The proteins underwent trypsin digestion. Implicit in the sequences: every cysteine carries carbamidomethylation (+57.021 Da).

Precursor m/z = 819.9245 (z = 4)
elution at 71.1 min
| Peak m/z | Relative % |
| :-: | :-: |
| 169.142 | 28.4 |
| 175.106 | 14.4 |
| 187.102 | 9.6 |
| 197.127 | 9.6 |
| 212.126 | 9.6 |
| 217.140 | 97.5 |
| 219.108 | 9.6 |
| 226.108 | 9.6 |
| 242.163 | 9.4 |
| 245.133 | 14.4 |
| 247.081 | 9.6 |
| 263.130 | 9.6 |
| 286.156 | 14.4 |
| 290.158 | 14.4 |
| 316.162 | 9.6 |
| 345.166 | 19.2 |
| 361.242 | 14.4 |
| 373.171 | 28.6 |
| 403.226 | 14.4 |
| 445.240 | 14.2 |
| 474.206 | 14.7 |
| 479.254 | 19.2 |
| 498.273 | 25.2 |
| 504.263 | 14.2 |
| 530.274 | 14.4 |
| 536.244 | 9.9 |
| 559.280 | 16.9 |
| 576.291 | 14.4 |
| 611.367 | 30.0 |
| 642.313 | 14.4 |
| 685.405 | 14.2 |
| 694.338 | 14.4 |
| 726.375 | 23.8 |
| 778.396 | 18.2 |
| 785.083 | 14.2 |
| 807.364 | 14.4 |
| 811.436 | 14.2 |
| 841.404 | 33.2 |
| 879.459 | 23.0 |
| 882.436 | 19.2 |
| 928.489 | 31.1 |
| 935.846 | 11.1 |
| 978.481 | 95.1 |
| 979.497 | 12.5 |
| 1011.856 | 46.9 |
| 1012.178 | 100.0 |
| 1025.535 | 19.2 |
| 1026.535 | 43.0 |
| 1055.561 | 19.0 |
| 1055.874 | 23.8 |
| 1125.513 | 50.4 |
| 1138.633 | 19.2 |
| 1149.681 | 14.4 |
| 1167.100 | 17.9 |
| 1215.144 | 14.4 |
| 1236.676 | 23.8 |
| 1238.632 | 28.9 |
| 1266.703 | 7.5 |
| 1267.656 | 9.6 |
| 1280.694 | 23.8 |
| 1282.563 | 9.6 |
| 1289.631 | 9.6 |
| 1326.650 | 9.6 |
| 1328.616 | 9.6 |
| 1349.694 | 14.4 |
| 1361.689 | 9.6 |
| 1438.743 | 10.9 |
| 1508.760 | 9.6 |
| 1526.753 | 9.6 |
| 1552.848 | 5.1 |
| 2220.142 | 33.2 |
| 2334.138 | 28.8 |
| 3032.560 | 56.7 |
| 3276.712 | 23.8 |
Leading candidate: LMGGLDMLILNHITQTSLSLFHDDIHSVR 90%
Explained intensity: 31%; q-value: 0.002; Neutral mass: 3275.669 Da
Interpreted peaks:
m/z 217.14: a2
m/z 978.48: y8
m/z 3032.56: y27
m/z 841.40: y7
m/z 2220.14: y19
m/z 611.37: y5
m/z 1238.63: y10
m/z 498.27: y4
m/z 778.40: y20^3+
m/z 1167.10: y20^2+
m/z 245.13: b2
m/z 1215.14: y21-17^2+
m/z 1438.74: y12
m/z 1267.66: b23-17^2+
m/z 1508.76: y13-17